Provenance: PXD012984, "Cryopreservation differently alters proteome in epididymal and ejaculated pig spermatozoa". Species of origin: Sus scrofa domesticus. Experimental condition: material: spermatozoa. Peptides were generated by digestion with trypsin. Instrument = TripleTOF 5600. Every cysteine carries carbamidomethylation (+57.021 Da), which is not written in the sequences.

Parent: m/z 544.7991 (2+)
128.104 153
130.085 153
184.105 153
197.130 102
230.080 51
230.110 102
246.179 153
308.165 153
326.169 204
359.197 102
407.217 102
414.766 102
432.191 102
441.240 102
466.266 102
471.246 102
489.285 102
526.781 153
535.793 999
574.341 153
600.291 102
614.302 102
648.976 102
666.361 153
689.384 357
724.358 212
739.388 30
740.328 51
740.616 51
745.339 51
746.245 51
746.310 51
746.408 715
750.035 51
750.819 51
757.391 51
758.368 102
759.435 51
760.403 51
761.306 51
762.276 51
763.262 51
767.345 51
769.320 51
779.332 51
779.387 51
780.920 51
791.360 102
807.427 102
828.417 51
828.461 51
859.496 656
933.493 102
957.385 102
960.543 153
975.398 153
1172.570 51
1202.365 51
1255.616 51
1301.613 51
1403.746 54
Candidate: QTLGDNITVK (95%)
Molecular formula: C46H81N13O17
Monoisotopic mass: 1087.5873 Da
Precursor mass error: -3.4 ppm
Bond coverage: 5 of 9
Precursor neutral mass: 1087.584 Da
Matched peaks:
535.793,parent-H2O^2
746.408,y7
859.496,y8
689.384,y6
724.358,b7-H2O
326.169,b3-NH3
130.085,y1-NH3
246.179,y2
960.543,y9
230.110,b2
230.080,internal-DN